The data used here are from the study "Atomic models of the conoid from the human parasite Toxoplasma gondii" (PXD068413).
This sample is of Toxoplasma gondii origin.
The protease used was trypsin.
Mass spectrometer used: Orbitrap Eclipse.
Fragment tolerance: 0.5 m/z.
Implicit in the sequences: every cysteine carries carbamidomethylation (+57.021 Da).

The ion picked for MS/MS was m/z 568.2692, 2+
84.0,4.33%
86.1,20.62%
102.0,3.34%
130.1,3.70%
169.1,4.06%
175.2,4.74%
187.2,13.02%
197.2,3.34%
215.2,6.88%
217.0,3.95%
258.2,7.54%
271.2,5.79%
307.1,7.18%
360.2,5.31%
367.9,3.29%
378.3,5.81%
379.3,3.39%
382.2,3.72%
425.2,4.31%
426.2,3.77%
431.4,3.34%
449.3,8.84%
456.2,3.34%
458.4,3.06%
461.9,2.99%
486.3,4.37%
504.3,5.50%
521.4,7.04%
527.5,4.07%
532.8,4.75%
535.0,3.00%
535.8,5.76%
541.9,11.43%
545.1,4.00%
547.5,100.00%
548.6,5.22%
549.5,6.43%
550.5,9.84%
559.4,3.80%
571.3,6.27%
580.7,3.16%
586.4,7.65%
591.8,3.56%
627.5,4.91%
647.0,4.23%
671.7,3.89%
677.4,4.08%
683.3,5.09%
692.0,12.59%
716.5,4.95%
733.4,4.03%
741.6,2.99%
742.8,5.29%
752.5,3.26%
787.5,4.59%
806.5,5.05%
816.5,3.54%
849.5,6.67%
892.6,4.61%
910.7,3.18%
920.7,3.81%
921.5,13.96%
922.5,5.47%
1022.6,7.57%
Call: LTDEDIAACK (99%)
Modified residues: only the fixed ones | Formula: C46H78N12O19S | Monoisotopic mass: 1134.5227 Da | Precursor mass error: +1.0 ppm | Explained intensity: 18% | Bond coverage: 7 of 9 | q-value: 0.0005 | From protein: Micronemal protein 15 (MIC15, Q1PA41) | Protein's organism: Toxoplasma gondii | Order not shown by the fragments: D5-I6, C9-K10
Peak assignments: 187.2 (a2+) | 197.2 (b2-H2O+) | 215.2 (b2+) | 307.1 (y2+) | 378.3 (y3+) | 449.3 (y4+) | 677.4 (y6+) | 806.5 (y7+) | 921.5 (y8+) | 922.5 (y8+ isotope) | 1022.6 (y9+)